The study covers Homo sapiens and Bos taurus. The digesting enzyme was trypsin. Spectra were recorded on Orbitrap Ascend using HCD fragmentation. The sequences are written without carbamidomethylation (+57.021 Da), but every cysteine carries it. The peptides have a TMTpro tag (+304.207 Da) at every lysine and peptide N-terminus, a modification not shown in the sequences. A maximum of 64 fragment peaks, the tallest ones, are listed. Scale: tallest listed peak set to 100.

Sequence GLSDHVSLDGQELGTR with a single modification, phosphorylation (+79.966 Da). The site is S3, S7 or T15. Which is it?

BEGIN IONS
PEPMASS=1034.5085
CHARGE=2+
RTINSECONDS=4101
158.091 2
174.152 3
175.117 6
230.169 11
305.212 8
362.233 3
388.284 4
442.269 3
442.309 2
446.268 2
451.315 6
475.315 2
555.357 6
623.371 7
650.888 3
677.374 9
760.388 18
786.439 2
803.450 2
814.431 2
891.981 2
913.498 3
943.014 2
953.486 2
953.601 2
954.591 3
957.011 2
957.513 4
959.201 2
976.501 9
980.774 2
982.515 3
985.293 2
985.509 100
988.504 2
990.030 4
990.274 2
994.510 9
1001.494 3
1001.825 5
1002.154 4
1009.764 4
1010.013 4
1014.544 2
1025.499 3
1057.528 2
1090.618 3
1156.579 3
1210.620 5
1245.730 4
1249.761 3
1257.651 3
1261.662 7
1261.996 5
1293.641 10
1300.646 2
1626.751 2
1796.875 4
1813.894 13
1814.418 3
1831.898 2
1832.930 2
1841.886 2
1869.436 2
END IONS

There is a fit between b4 at 677.374, b5 at 814.431 and b6 at 913.498 and S7, and none between b4 at 677.374, b5 at 814.431 and b6 at 913.498 and S3. S7 accounts for y4 at 446.268, y7 at 760.388 and y9 at 988.504, which T15 cannot do. Result: site S7, GLSDHVS(+79.97)LDGQELGTR.

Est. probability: 0.90
Peak identities:
y1-NH3	158.091
y1	175.117
whole tag	305.212
b1	362.233
y4	446.268
b2	475.315
b4	677.374
y7	760.388
a5	786.439
b5	814.431
b6	913.498
b7-H3PO4	982.515
prec-H3PO4^2	985.509
y9	988.504
prec-H2O^2	1025.499
y11-H3PO4	1156.579
b9-H3PO4	1210.620
y12-H3PO4	1293.641